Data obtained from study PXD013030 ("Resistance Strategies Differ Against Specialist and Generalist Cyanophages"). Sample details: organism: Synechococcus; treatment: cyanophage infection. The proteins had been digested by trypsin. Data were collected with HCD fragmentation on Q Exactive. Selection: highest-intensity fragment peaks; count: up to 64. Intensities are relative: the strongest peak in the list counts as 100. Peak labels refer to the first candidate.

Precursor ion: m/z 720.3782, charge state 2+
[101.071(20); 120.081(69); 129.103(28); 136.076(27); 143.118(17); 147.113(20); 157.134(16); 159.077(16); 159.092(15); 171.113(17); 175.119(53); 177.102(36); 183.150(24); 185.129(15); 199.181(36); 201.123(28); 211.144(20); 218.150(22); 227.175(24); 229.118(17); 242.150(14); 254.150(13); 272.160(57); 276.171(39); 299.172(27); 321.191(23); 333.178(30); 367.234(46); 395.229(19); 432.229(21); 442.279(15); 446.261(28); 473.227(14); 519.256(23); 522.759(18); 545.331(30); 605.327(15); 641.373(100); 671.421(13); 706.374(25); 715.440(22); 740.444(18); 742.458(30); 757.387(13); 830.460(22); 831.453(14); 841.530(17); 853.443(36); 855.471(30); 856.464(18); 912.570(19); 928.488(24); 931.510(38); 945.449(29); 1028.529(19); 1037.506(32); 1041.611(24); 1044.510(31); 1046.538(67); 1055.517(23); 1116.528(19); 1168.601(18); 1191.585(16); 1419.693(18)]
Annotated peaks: 120.081 -> imm. F; 129.103 -> y1-H2O; 147.113 -> y1; 159.077 -> b2; 159.092 -> imm. W; 254.150 -> b3-H2O; 272.160 -> b3; 367.234 -> b4-H2O; 519.256 -> y10-H2O^2; 605.327 -> y7; 706.374 -> y8; 853.443 -> y9; 1037.506 -> y10-H2O; 1055.517 -> y10; 1168.601 -> y11
Sequence: SAILW(+15.99)FTGLSGSGK
ID confidence: 90%
Mods: oxidation on W5; Formula: C66H102N16O20; Monoisotopic mass: 1438.7456 Da; Intensity explained: 26%; Bond coverage: 7 of 13; Measured neutral mass: 1438.742 Da